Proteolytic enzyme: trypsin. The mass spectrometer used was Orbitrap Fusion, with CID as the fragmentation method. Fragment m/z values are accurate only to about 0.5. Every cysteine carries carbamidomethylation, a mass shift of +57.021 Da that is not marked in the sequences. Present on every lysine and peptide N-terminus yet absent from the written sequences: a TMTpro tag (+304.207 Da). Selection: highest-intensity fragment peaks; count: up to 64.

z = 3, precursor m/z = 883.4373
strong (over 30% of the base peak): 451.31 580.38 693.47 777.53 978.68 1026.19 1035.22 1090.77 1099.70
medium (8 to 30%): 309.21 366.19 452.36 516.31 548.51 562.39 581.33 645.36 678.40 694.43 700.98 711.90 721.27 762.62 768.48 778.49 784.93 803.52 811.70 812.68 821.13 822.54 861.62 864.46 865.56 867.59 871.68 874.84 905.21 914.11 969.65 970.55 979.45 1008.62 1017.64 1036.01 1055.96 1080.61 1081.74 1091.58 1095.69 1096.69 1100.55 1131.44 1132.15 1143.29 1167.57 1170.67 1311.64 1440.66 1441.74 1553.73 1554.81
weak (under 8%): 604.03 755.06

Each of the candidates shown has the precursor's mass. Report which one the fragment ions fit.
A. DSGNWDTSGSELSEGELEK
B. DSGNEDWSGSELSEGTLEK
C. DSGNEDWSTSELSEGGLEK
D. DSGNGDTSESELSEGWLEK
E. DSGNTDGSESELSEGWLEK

Pick A, DSGNWDTSGSELSEGELEK. Count the b and y ions that match: 16 for A, 4 for B, 4 for C, 5 for D and 5 for E.

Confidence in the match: confident
Fragment ions:
| m/z | ion |
|---|---|
| 580.38 | y2 |
| 1035.22 | b17^2 |
| 451.31 | y1 |
| 978.68 | b16^2 |
| 1099.70 | b18^2 |
| 693.47 | y3 |
| 777.53 | b12^2 |
| 1090.77 | b18-H2O^2 |
| 1026.19 | b17-H2O^2 |
| 1553.73 | b12 |
| 711.90 | b11-H2O^2 |
| 768.48 | b12-H2O^2 |
| 1080.61 | b7 |
| 969.65 | b16-H2O^2 |
| 452.36 | y1 iso1 |
| 1095.69 | y7 |
| 581.33 | y2 iso1 |
| 1554.81 | b12 iso1 |
| 694.43 | y3 iso1 |
| 914.11 | b15^2 |
| 562.39 | y2-H2O |
| 1081.74 | b7 iso1 |
| 864.46 | b5 |
| 821.13 | b13^2 |
| 1167.57 | b8 |
| 1096.69 | y7 iso1 |
| 1440.66 | b11 |
| 822.54 | y4 |
| 1311.64 | b10 |
| 1008.62 | y6 |
| 548.51 | y7^2 |
| 678.40 | b4 |
| 784.93 | y12^2 |
| 604.03 | b9-H2O^2 |